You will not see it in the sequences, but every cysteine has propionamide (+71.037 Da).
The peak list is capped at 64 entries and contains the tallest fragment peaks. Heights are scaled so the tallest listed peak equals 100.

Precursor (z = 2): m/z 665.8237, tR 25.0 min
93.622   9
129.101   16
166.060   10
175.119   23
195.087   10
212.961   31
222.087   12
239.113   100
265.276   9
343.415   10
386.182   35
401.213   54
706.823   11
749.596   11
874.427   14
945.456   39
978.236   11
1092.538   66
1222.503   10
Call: THFAASVTDPER, fairly confident
Mods: none
Calculated monoisotopic mass: 1329.6313 Da
Precursor error: +1.1 ppm
Organism: Bos taurus
Neutral mass: 1329.633 Da
Marked peaks: 175.119 [y1], 239.113 [b2], 386.182 [b3], 401.213 [y3], 874.427 [y8], 945.456 [y9], 1092.538 [y10]

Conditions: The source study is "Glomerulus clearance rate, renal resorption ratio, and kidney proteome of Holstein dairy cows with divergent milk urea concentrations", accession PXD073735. The specimen is from Bos taurus. Conditions of this sample: strain: German Holstein; material: kidney cortex and medulla; medium: total mixed ration, 15% crude protein. The proteins underwent trypsin digestion. Which instrument? Q Exactive HF.